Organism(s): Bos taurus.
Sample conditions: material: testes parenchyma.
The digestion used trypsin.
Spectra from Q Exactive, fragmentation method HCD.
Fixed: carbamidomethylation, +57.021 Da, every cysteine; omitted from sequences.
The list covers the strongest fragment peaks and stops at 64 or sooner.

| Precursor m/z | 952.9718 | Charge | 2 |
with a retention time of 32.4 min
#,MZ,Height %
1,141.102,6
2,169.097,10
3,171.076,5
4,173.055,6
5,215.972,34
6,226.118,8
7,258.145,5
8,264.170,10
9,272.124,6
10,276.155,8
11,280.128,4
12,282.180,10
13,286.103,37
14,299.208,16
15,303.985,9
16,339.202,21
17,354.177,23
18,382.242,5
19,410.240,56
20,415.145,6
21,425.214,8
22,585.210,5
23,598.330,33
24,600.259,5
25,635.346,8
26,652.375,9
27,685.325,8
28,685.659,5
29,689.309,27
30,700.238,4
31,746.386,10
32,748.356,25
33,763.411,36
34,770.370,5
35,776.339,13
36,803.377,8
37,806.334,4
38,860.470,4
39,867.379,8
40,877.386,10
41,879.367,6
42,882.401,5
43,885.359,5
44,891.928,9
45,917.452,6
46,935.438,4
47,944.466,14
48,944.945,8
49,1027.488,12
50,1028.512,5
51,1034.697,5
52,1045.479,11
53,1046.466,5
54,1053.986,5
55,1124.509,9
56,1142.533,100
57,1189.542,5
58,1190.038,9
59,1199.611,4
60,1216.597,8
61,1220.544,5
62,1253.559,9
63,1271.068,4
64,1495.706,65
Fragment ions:
276.155	y2 +EK
689.309	y7
776.339	y8 +S
877.386	y9 +T
1045.479	y11 +PA
1142.533	y12 +P
1495.706	y15 +PQQ
748.356	y15^2
917.452	y18^2 +PLQ
169.097	b2 +AP
282.180	b3 +L
410.240	b4 +Q
635.346	b6 +PQ
763.411	b7 +Q
860.470	b8 +P
258.145	y2-H2O
1124.509	y12-H2O
1253.559	y13-NH3
803.377	y16-H2O^2
264.170	b3-H2O
746.386	b7-NH3
1199.611	b12-NH3
141.102	a2
382.242	a4
944.466	prec-NH3^2
173.055	int GD
226.118	int QP
339.202	int PLQ
354.177	int QPQ
Best hit: APLQPQQPPATSPGSGDEK
Confidence: 0.99
Other possibilities: none
PTMs: none
Molecular formula: C81H129N23O30
Matched intensity: 63%
Bonds covered: 11 of 18
Protein: 26S proteasome non-ATPase regulatory subunit 2 (PSMD2, P56701)
Species: Bos taurus
Measured neutral mass: 1903.929 Da
Order not shown by the fragments: P5-Q6, P9-A10, P13-D17, E18-K19